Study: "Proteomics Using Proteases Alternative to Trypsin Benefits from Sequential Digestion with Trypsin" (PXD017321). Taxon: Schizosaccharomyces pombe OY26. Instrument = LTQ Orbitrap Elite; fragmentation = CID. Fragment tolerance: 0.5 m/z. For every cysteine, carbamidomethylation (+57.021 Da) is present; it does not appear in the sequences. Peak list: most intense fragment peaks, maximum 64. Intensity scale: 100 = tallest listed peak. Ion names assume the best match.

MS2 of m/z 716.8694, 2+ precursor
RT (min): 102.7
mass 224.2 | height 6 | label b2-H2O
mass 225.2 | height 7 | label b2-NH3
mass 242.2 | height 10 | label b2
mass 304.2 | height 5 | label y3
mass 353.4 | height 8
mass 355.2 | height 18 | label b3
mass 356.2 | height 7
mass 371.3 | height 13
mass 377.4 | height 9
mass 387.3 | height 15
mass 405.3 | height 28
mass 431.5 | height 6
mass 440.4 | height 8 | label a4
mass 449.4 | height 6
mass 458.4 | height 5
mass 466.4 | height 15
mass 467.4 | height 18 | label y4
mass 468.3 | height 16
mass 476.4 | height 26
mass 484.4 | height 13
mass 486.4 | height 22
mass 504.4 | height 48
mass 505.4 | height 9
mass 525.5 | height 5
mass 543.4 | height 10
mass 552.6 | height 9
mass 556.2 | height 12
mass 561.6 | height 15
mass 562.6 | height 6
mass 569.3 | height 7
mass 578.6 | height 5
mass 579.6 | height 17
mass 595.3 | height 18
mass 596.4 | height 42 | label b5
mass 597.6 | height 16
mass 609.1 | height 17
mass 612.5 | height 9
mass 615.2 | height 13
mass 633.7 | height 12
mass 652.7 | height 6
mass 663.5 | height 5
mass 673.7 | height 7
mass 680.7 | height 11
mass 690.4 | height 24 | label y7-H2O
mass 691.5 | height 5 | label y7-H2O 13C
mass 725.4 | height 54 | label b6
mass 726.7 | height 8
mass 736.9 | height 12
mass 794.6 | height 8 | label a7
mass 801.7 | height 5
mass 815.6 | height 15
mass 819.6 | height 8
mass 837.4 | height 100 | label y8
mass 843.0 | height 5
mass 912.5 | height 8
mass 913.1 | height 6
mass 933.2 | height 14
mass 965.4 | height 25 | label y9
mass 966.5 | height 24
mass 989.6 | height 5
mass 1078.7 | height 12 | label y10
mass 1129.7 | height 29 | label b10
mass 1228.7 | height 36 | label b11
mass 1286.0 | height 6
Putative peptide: IQLLQEPGSYVGE - 99%
Modifications: none | Molecular formula: C64H101N15O22 | Calculated mass: 1431.7246 Da | Bonds covered: 8 of 12 | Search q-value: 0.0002 | Precursor neutral mass: 1431.724 Da